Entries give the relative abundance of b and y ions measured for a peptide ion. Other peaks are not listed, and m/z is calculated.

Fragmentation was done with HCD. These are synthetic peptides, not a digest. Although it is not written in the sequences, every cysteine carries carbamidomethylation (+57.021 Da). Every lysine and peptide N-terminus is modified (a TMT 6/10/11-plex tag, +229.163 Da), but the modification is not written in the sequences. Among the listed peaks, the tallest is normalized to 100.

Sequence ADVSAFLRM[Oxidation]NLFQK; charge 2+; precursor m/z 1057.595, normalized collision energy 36
ion at 416.234, 100 b2
ion at 376.276, 76 y1
ion at 504.334, 35 y2
ion at 651.403, 26 y3
ion at 515.303, 25 b3
ion at 820.440, 25 b6
ion at 673.372, 24 b5
ion at 602.335, 21 b4
ion at 933.524, 21 b7
ion at 301.207, 20 b1
ion at 878.530, 19 y5
ion at 849.982, 17 y12^2
ion at 764.487, 13 y4
ion at 1089.625, 13 b8

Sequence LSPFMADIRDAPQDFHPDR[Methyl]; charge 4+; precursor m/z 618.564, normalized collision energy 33
ion at 401.214, 100 y3
ion at 893.953, 77 b14^2
ion at 494.248, 71 y12^3
ion at 343.174, 42 y5^2
ion at 991.512, 34 b7
ion at 967.488, 31 b15^2
ion at 269.640, 25 y4^2
ion at 189.135, 19 y1
ion at 430.286, 17 b2
ion at 538.273, 17 y4
ion at 674.407, 17 b4
ion at 723.884, 16 b11^2
ion at 685.342, 10 y5
ion at 688.366, 9 b10^2
ion at 343.254, 8 b1
ion at 691.014, 8 b16^3
ion at 800.369, 8 y6
ion at 805.448, 7 b5
ion at 740.868, 6 y12^2
ion at 836.440, 6 b13^2
ion at 400.688, 5 y6^2
ion at 798.382, 4 y13^2

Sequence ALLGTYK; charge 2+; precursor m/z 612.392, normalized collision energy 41
ion at 301.207, 100 b1
ion at 414.291, 85 b2
ion at 697.408, 58 y4
ion at 527.375, 41 b3
ion at 376.276, 39 y1
ion at 810.492, 31 y5
ion at 539.339, 29 y2
ion at 584.397, 23 b4
ion at 685.445, 21 b5
ion at 923.576, 21 y6
ion at 640.387, 17 y3
ion at 848.508, 9 b6

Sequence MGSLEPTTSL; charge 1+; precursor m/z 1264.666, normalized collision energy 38
ion at 505.264, 100 b3
ion at 747.391, 80 b5
ion at 618.348, 60 b4
ion at 361.211, 29 b1
ion at 418.232, 25 b2
ion at 844.444, 9 b6
ion at 518.282, 8 y5
ion at 219.134, 6 y2
ion at 945.491, 6 b7
ion at 320.182, 2 y3

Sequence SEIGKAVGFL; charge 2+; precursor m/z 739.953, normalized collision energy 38
ion at 522.826, 100 b6^2
ion at 572.361, 82 b7^2
ion at 600.871, 82 b8^2
ion at 446.245, 59 b2
ion at 674.405, 56 b9^2
ion at 487.308, 45 b5^2
ion at 920.577, 28 y7
ion at 317.202, 24 b1
ion at 559.329, 21 b3
ion at 1033.661, 16 y8
ion at 1162.703, 12 y9
ion at 616.350, 8 b4
ion at 863.555, 5 y6
ion at 973.608, 5 b5
ion at 279.170, 4 y2

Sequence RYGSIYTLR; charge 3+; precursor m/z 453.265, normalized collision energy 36
ion at 175.119, 100 y1
ion at 552.314, 89 y4
ion at 389.251, 49 y3
ion at 485.271, 45 b6^2
ion at 535.795, 37 b7^2
ion at 403.740, 29 b5^2
ion at 333.203, 26 y5^2
ion at 347.198, 22 b4^2
ion at 193.639, 21 b1^2
ion at 665.398, 17 y5
ion at 288.203, 15 y2
ion at 592.337, 11 b8^2
ion at 972.515, 11 y8
ion at 809.452, 10 y7
ion at 806.472, 8 b5
ion at 752.430, 7 y6
ion at 303.682, 5 b3^2
ion at 693.388, 5 b4
ion at 969.536, 5 b6
ion at 276.661, 4 y4^2
ion at 1070.583, 4 b7
ion at 386.271, 3 b1
ion at 275.171, 2 b2^2
ion at 606.356, 2 b3

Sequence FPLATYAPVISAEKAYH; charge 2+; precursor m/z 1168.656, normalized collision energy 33
ion at 377.239, 100 b1
ion at 1091.122, 68 b16^2
ion at 1343.752, 65 y10
ion at 993.561, 46 b7
ion at 1009.590, 39 b15^2
ion at 974.071, 34 b14^2
ion at 759.460, 33 b5
ion at 922.524, 26 b6
ion at 587.375, 25 b3
ion at 156.077, 23 y1
ion at 658.413, 21 b4
ion at 1034.547, 19 y7
ion at 1577.853, 19 y12
ion at 980.541, 18 y16^2
ion at 747.435, 16 y4
ion at 1414.789, 14 y11
ion at 1678.900, 11 y13
ion at 1189.682, 10 b9

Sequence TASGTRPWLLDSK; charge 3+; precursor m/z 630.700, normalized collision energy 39
ion at 463.308, 100 y2
ion at 714.396, 69 b11^2
ion at 578.335, 41 y3
ion at 691.419, 39 y4
ion at 402.232, 35 b6^2
ion at 1087.635, 25 y7
ion at 376.276, 24 y1
ion at 804.503, 22 y5
ion at 331.218, 18 b1
ion at 780.441, 18 y12^2
ion at 546.308, 10 b4
ion at 647.356, 10 b5
ion at 656.882, 10 b10^2
ion at 489.287, 8 b3
ion at 543.798, 6 b8^2
ion at 544.321, 6 y7^2
ion at 600.340, 6 b9^2
ion at 744.922, 6 y11^2
ion at 701.406, 4 y10^2
ion at 757.912, 4 b12^2

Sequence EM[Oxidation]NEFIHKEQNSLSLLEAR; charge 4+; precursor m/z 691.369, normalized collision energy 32
ion at 688.399, 100 y6
ion at 246.156, 86 y2
ion at 877.492, 86 y13^2
ion at 585.330, 71 y13^3
ion at 808.962, 57 y12^2
ion at 654.665, 43 b12^3
ion at 749.334, 43 b4
ion at 175.119, 29 y1
ion at 488.283, 29 y4
ion at 501.939, 29 b8^3
ion at 544.953, 29 b9^3
ion at 625.654, 29 b11^3
ion at 721.370, 29 b14^3
ion at 801.483, 29 y7
ion at 888.515, 29 y8
ion at 896.402, 29 b5
ion at 1002.558, 29 y9
ion at 573.776, 14 b7^2
ion at 601.367, 14 y5
ion at 623.025, 14 y14^3
ion at 759.065, 14 b15^3
ion at 934.034, 14 y14^2
ion at 1009.486, 14 b6

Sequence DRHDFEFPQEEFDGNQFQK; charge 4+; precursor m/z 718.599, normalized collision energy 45
ion at 376.276, 100 y1
ion at 515.251, 79 b6^2
ion at 504.334, 68 y2
ion at 588.785, 65 b7^2
ion at 377.196, 52 b4^2
ion at 651.403, 45 y3
ion at 1029.495, 33 b6
ion at 701.341, 31 b9^2
ion at 637.312, 22 b8^2
ion at 753.384, 22 b4
ion at 1176.564, 20 b7
ion at 765.862, 19 b10^2
ion at 450.730, 15 b5^2
ion at 345.197, 13 b1
ion at 830.384, 8 b11^2
ion at 900.453, 6 b5
ion at 779.461, 5 y4
ion at 251.153, 2 b2^2
ion at 319.682, 2 b3^2
ion at 950.526, 2 y6

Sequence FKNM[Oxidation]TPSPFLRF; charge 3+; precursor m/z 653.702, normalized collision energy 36
ion at 863.477, 100 y7
ion at 640.857, 29 b7^2
ion at 424.773, 27 b3^2
ion at 548.815, 27 b5^2
ion at 679.393, 26 y5
ion at 498.291, 18 b4^2
ion at 762.918, 17 b9^2
ion at 367.752, 15 b2^2
ion at 964.525, 12 y8
ion at 377.239, 11 b1
ion at 766.425, 8 y6
ion at 791.934, 6 y11^2
ion at 819.460, 6 b10^2
ion at 166.086, 5 y1
ion at 322.187, 5 y2
ion at 340.200, 5 y5^2
ion at 435.271, 4 y3
ion at 582.340, 4 y4
ion at 432.242, 3 y7^2

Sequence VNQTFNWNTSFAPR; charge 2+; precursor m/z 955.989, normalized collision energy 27
ion at 329.239, 100 b1
ion at 272.172, 40 y2
ion at 443.282, 37 b2
ion at 571.340, 34 b3
ion at 672.388, 27 b4
ion at 933.499, 27 b6
ion at 343.209, 23 y3
ion at 819.456, 22 b5
ion at 1582.740, 22 y13
ion at 792.400, 19 y7
ion at 1092.522, 15 y9
ion at 175.119, 13 y1
ion at 490.277, 13 y4
ion at 577.309, 13 y5
ion at 678.357, 12 y6
ion at 978.479, 12 y8
ion at 1239.591, 11 y10
ion at 1340.638, 11 y11
ion at 1468.697, 6 y12
ion at 1233.621, 5 b8
ion at 1334.669, 4 b9
ion at 1568.770, 4 b11
ion at 1639.807, 4 b12

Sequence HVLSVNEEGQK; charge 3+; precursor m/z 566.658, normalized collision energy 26
ion at 561.356, 100 y3
ion at 504.787, 56 b7^2
ion at 376.276, 49 y1
ion at 690.398, 40 y4
ion at 440.266, 36 b6^2
ion at 765.482, 29 b5
ion at 569.309, 27 b8^2
ion at 579.382, 26 b3
ion at 504.334, 25 y2
ion at 666.414, 25 b4
ion at 333.710, 20 b4^2
ion at 466.298, 17 b2
ion at 819.441, 15 y5
ion at 879.525, 15 b6
ion at 933.484, 13 y6
ion at 367.229, 9 b1
ion at 597.819, 9 b9^2
ion at 290.194, 8 b3^2
ion at 1008.568, 8 b7
ion at 467.246, 5 y6^2
ion at 252.671, 4 y2^2
ion at 383.245, 4 b5^2
ion at 560.296, 4 y8^2
ion at 281.182, 3 y3^2
ion at 661.849, 3 b10^2
ion at 1137.610, 3 b8
ion at 410.224, 2 y5^2
ion at 1194.632, 2 b9
ion at 233.652, 1 b2^2
ion at 516.780, 1 y7^2
ion at 1119.584, 1 y8